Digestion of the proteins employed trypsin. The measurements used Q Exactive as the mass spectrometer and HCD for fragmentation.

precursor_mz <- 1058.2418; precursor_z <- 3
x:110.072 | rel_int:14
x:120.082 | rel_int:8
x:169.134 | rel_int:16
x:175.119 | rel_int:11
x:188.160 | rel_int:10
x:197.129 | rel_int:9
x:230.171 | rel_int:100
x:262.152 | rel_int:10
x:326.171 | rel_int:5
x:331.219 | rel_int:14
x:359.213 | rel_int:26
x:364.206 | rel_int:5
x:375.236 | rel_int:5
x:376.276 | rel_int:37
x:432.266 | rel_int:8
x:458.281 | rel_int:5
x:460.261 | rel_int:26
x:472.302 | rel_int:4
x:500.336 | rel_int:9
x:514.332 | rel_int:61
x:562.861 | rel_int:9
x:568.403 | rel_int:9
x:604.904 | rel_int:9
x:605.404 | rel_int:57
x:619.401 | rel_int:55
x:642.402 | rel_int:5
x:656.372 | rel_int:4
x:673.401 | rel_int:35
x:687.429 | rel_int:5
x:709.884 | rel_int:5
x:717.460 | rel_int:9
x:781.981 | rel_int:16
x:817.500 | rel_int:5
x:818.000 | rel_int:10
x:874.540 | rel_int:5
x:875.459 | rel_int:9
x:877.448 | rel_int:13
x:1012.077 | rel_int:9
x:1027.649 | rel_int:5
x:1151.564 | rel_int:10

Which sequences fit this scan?
1. [TMT6plex]-ETPLK[TMT6plex]PIPVEALC[Carbamidomethyl]DFESDQGLISR, almost certain

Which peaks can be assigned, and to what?
F immonium: 120.082
int PV-CO: 169.134
y1: 175.119
int PV: 197.129
tag ion: 230.171
y2: 262.152
int PVE: 326.171
a1: 331.219
b1: 359.213
y3: 375.236
a2: 432.266
b2: 460.261
b5 2+: 514.332
b6 2+: 562.861
int PLK[TMT6plex]: 568.403
b7 2+: 619.401
y6-NH3: 656.372
y6: 673.401
b9 2+: 717.460
b10 2+: 781.981
b11 2+: 817.500
y8: 875.459
b5: 1027.649
y10: 1151.564

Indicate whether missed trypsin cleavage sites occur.
No missed sites.